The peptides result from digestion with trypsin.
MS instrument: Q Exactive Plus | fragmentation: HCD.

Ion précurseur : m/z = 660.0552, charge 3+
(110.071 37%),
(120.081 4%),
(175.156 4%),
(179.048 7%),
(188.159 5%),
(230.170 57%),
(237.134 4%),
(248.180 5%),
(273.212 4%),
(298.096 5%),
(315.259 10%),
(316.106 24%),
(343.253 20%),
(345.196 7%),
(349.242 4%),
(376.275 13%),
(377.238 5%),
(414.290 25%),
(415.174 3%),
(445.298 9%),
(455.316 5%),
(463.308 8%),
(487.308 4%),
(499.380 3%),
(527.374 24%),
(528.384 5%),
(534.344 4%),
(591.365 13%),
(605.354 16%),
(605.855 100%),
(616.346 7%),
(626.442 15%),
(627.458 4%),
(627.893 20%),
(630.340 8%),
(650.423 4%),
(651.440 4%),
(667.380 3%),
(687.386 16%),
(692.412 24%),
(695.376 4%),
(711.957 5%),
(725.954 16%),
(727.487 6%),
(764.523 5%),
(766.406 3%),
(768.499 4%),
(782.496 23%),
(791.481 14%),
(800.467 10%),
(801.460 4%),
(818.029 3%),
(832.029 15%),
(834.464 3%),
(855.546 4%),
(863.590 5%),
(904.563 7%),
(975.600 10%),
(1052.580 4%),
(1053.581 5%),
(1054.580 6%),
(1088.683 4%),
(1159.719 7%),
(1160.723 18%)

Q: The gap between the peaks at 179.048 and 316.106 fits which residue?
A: The observed gap, 137.058, agrees with the residue mass of histidine (H), 137.059.

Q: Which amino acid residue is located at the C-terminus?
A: Cysteine, i.e. C.

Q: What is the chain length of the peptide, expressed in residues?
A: It has 14 residues.

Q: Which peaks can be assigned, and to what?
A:
y(1) 179.05
y(2) 316.11
y(3) 415.17
b(3) 487.31
b(4) 616.35
b(5) 687.39
b(6) 800.47
b(8) 2+ 627.89
b(10) 2+ 725.95
b(11) 2+ 782.50
b(12) 2+ 832.03
y(2)-H2O 298.10
a(1) 273.21
int PK(tmt)PV 651.44
int PK(tmt)PVL 764.52
int PK(tmt)PVLV 863.59
H immonium 110.07
whole tag 230.17

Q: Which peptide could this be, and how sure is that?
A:
* (tmt)-ASVEALPK(tmt)PVLVHC(cam)	firm, 99%

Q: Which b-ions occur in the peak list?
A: b3, b4, b5, b6, b8, b10, b11 and b12.